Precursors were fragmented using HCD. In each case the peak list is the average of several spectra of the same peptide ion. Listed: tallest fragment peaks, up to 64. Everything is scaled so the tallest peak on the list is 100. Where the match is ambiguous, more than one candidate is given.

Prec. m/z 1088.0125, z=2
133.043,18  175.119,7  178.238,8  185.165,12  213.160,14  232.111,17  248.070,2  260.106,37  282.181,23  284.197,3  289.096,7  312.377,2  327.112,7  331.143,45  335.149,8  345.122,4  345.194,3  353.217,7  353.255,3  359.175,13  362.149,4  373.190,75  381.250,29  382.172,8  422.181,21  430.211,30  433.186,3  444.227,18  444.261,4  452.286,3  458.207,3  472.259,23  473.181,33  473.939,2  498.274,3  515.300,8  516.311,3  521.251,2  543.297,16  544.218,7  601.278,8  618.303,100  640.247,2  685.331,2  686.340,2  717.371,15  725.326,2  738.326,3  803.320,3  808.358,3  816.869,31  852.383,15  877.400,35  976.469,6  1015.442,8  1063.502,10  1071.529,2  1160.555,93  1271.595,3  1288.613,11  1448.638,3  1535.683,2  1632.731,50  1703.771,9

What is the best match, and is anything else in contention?
IVC[Carbamidomethyl]VAPSC[Carbamidomethyl]QPSVC[Carbamidomethyl]VPVSC[Carbamidomethyl]R
Conf.: near certain
Other possibilities: -

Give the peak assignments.
ion	m/z
immonium C(cam)	133.043
y1	175.119
a2	185.165
b2	213.160
internal VC[Carbamidomethyl]-28	232.111
internal SC[Carbamidomethyl]	248.070
internal VC[Carbamidomethyl]	260.106
internal C[Carbamidomethyl]Q	289.096
internal PSC[Carbamidomethyl]-18	327.112
internal C[Carbamidomethyl]VA	331.143
y2	335.149
internal PSC[Carbamidomethyl]	345.122
a3	345.194
internal VC[Carbamidomethyl]V	359.175
b3	373.190
y3	422.181
internal VC[Carbamidomethyl]VA	430.211
a4	444.261
b4	472.259
internal PSC[Carbamidomethyl]Q	473.181
a5	515.300
a5 13C	516.311
y4	521.251
b5	543.297
y5-17	601.278
y5	618.303
y6	717.371
y14-17^2+	808.358
y14^2+	816.869
y15^2+	852.383
y7	877.400
y8	976.469
y9	1063.502
y10	1160.555
y11-17	1271.595
y11	1288.613
y12	1448.638
y13	1535.683
y14	1632.731
y15	1703.771

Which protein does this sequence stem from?
Keratin-associated protein 12-3 (KRTAP12-3, P60328), residues 43 to 61.